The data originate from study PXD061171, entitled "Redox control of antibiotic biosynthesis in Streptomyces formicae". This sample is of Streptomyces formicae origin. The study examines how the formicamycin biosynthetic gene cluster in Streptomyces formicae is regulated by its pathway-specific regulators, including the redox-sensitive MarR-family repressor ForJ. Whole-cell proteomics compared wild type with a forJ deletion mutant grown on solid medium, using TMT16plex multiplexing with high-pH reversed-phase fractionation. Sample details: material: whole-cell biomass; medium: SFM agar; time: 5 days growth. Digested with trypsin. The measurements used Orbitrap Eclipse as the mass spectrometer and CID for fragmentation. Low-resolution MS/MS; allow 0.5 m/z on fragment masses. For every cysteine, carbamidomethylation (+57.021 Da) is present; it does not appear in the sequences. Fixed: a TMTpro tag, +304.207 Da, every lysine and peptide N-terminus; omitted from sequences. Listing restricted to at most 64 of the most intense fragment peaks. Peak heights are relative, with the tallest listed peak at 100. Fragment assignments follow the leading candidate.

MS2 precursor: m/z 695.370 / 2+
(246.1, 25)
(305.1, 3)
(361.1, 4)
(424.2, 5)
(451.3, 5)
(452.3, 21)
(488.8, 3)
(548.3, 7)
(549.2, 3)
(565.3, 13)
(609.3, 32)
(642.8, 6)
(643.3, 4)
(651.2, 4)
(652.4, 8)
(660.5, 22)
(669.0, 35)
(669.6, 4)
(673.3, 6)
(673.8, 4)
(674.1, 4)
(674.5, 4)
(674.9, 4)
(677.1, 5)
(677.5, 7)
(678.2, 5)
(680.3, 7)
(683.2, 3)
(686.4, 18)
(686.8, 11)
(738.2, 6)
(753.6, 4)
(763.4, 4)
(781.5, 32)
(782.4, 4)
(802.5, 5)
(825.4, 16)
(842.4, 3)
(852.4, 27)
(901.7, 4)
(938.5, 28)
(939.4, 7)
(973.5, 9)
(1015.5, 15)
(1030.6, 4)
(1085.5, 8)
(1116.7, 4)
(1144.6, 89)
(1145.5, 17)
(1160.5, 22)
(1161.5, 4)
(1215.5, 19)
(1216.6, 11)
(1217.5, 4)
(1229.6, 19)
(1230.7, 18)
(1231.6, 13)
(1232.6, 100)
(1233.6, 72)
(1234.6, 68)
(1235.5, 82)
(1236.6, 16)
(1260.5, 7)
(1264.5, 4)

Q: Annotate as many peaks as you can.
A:
246.1 y2
305.1 y5^2
424.2 a1
452.3 b1
548.3 b2-17
565.3 b2
609.3 y5
652.4 b3
686.4 parent-18^2
753.6 a4
763.4 b4-18
781.5 b4
782.4 b4 13C
825.4 y7
852.4 b5
938.5 y8
939.4 y8 13C
1015.5 b6
1116.7 a7
1144.6 b7
1145.5 b7 13C
1215.5 b8
1216.6 b8 13C

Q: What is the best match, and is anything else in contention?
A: FLSEAYEAR
Probability correct: 0.99

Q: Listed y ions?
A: y2, y5, y7 and y8.

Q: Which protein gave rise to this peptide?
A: Glutathione S-transferase domain protein (KY5_7804c, A0A291QMN9), residues 103 to 111.

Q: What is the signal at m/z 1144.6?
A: Ion b7 is the peak at m/z 1144.6: the first 7 residues (FLSEAYE), charge 1+.